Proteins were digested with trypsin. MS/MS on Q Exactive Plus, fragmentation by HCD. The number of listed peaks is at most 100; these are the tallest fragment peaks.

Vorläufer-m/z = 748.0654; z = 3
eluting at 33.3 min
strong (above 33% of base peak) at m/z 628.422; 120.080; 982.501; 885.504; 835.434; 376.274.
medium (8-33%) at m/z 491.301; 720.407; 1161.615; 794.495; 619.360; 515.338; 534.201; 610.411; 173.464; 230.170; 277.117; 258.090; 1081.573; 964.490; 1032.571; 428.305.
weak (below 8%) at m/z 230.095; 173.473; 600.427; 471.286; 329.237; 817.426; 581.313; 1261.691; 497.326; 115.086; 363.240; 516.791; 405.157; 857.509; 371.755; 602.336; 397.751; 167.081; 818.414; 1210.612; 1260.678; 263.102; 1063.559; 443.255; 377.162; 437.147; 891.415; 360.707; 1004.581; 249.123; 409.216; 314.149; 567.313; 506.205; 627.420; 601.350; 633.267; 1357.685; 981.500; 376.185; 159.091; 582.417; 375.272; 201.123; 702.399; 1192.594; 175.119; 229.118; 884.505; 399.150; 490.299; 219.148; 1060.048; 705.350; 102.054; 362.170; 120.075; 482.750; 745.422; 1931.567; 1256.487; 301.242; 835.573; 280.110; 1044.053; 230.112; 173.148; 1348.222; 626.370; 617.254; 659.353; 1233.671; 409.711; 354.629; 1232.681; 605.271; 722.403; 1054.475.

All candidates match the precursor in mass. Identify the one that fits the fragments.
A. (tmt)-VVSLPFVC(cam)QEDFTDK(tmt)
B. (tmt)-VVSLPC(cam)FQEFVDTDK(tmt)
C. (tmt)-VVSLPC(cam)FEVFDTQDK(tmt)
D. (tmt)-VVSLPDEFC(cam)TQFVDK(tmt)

The answer is C. In terms of matched b and y ions, the counts are 6 for A, 10 for B, 18 for C and 6 for D.

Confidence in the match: very strong
Peak labels:
m/z 628.422: b4
m/z 120.080: Imm-F
m/z 982.501: y6
m/z 885.504: b6
m/z 835.434: y5
m/z 376.274: y1
m/z 491.301: y2
m/z 720.407: y4
m/z 1161.615: b8
m/z 619.360: y3
m/z 515.338: b3
m/z 534.201: int(PC(cam)FE)
m/z 610.411: b4-H2O
m/z 230.170: whole tag
m/z 277.117: int(FE)
m/z 258.090: int(PC(cam))
m/z 1081.573: y7
m/z 964.490: y6-H2O
m/z 1032.571: b7
m/z 428.305: b2
m/z 230.095: int(PC(cam)-CO)
m/z 600.427: a4
m/z 329.237: b1
m/z 817.426: y5-H2O
m/z 1261.691: b9 iso1
m/z 497.326: b3-H2O
m/z 405.157: int(PC(cam)F)
m/z 857.509: a6
m/z 602.336: y3-NH3
m/z 818.414: y5-NH3
m/z 1210.612: y8
m/z 1260.678: b9
m/z 263.102: int(FD)
m/z 1063.559: y7-H2O
m/z 437.147: int(C(cam)FE)
m/z 360.707: y4++
m/z 1004.581: a7
m/z 249.123: int(FE-CO)
m/z 409.216: y5-H2O++
m/z 601.350: y3-H2O
m/z 633.267: int(PC(cam)FEV)
m/z 1357.685: y9
m/z 376.185: int(FEV)
m/z 201.123: int(SL)
m/z 702.399: y4-H2O
m/z 1192.594: y8-H2O
m/z 229.118: int(EV)
m/z 102.054: Imm-E
m/z 362.170: int(VFD)
m/z 482.750: y6-H2O++
m/z 301.242: a1
m/z 230.112: int(TQ)
m/z 409.711: y5-NH3++
m/z 1232.681: a9